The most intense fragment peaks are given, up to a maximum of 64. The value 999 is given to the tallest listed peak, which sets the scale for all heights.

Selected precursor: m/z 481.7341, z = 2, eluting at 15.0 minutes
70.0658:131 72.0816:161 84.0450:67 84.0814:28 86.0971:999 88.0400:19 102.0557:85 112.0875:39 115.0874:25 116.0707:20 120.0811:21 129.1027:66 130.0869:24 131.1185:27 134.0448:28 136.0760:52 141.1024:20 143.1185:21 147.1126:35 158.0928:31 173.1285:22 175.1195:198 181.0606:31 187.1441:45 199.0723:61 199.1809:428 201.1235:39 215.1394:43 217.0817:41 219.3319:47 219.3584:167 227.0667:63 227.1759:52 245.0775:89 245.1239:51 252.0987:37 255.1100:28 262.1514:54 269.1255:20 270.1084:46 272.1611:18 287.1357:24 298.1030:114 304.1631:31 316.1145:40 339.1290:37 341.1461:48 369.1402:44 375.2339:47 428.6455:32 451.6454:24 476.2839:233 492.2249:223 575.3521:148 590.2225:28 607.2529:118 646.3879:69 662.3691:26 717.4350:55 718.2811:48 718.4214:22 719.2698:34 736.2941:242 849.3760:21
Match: LIEN[+0.9840]GMER (almost certain, 99%)
PTMs: deamidation on N4 | Molecular formula: C39H67N11O15S | Theoretical neutral mass: 961.4539 Da | Share of listed intensity explained: 55% | Backbone bonds with an ion: 6 of 7 | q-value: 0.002 | Taxon: Saccharomyces cerevisiae | Measured neutral mass: 961.454 Da
Peak labels:
| m/z | ion |
|---|---|
| 175.1195 | y1 |
| 304.1631 | y2 |
| 492.2249 | y4 |
| 607.2529 | y5 |
| 736.2941 | y6 |
| 849.3760 | y7 |
| 227.1759 | b2 |
| 158.0928 | y1-17 |
| 287.1357 | y2-17 |
| 590.2225 | y5-17 |
| 718.2811 | y6-18 |
| 719.2698 | y6-17 |
| 199.1809 | a2 |
| 217.0817 | internal-EN[+0.9840]-28 |
| 227.0667 | internal-EN[+0.9840]-18 |
| 245.0775 | internal-EN[+0.9840] |
| 84.0450 | immonium E-18 |
| 86.0971 | immonium L/I |
| 102.0557 | immonium E |
| 112.0875 | immonium R-17 |

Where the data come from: Origin (species): Saccharomyces cerevisiae. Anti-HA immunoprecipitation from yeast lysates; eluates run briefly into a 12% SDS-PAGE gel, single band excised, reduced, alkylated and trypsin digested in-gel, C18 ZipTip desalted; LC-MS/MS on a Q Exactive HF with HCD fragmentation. Recorded for this sample: strain: BY4741; material: anti-HA immunoprecipitate of cell lysate; genotype: wild type; treatment: anti-HA immunoprecipitation; medium: YPD; extract: in-gel tryptic digest. The digest was prepared with trypsin. MS2 spectra: HCD, acquired on Q Exactive HF.